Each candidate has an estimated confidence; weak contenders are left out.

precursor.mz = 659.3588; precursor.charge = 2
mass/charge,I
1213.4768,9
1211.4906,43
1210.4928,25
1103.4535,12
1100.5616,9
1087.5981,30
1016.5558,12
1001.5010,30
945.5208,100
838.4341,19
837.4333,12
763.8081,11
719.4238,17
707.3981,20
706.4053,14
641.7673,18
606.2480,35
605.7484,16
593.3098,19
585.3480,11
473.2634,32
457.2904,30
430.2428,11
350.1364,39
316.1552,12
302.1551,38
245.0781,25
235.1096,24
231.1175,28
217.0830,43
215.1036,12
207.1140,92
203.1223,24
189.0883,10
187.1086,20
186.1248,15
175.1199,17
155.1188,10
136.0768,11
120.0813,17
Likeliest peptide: VMAAPEGFVVAAR, secure, 99%
Error: +9.1 ppm; Bonds covered: 5 of 12; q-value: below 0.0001; Protein match: GMP synthase [glutamine-hydrolyzing] (guaA, A0A4P6HKK7)
Labelled peaks: 175.1199 y1; 719.4238 y7; 945.5208 y9; 473.2634 y9(2+); 1016.5558 y10; 1087.5981 y11; 231.1175 b2; 302.1551 b3; 203.1223 a2; 120.0813 immonium F

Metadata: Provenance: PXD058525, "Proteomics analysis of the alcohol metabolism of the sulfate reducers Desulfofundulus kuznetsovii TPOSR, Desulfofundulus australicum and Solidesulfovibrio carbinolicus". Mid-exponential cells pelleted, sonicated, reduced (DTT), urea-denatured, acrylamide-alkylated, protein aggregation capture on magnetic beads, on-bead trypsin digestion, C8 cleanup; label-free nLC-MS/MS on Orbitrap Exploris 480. Recorded for this sample: material: cells; genotype: wild type; treatment: electron donor: ethanol; dose: 20 mM; medium: sulfate basal medium with cobalt and vitamin B12; time: mid-exponential phase. The digestion used trypsin. Which instrument and fragmentation? Orbitrap Exploris 480 and HCD.